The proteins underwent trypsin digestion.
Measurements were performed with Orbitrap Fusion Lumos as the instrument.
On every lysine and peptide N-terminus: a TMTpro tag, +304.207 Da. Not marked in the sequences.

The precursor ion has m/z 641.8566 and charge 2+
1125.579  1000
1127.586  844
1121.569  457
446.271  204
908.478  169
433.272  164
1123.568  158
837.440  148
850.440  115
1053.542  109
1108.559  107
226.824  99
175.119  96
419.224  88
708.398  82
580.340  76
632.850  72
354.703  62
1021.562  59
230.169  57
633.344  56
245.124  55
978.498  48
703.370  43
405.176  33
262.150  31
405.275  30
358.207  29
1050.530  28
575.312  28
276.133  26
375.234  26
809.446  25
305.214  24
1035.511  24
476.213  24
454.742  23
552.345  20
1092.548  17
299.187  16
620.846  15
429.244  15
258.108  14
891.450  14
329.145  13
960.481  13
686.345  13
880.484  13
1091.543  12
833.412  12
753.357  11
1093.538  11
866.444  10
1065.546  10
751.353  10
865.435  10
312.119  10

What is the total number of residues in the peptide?
It has 8 residues.

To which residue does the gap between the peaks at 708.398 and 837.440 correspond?
Peak-to-peak difference 129.042; matches glutamate (E), residue mass 129.043.

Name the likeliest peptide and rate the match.
QFQEALSR, firm, 99%

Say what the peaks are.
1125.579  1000 n/a
1127.586  844 n/a
1121.569  457 n/a
446.271  204 y4
908.478  169 b5
433.272  164 b1
1123.568  158 n/a
837.440  148 b4
850.440  115 y7
1053.542  109 n/a
1108.559  107 n/a
226.824  99 n/a
175.119  96 y1
419.224  88 n/a
708.398  82 b3
580.340  76 b2
632.850  72 p-H2O++
354.703  62 n/a
1021.562  59 b6
230.169  57 n/a
633.344  56 p-NH3++
245.124  55 y2-NH3
978.498  48 n/a
703.370  43 y6
405.176  33 int(FQE)
262.150  31 y2
405.275  30 a1
358.207  29 y3-NH3
1050.530  28 n/a
575.312  28 y5
276.133  26 n/a
375.234  26 y3
809.446  25 a4
305.214  24 tag ion
1035.511  24 n/a
476.213  24 int(FQEA)
454.742  23 n/a
552.345  20 a2
1092.548  17 n/a
299.187  16 n/a
620.846  15 n/a
429.244  15 y4-NH3
258.108  14 n/a
891.450  14 b5-NH3
329.145  13 int(QEA)
960.481  13 n/a
686.345  13 y6-NH3
880.484  13 a5
1091.543  12 n/a
833.412  12 y7-NH3
753.357  11 n/a
1093.538  11 n/a
866.444  10 n/a
1065.546  10 n/a
751.353  10 n/a
865.435  10 n/a
312.119  10 n/a

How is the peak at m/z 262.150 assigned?
The peak at m/z 262.150 belongs to y2, i.e. the last 2 residues (SR), charge 1+.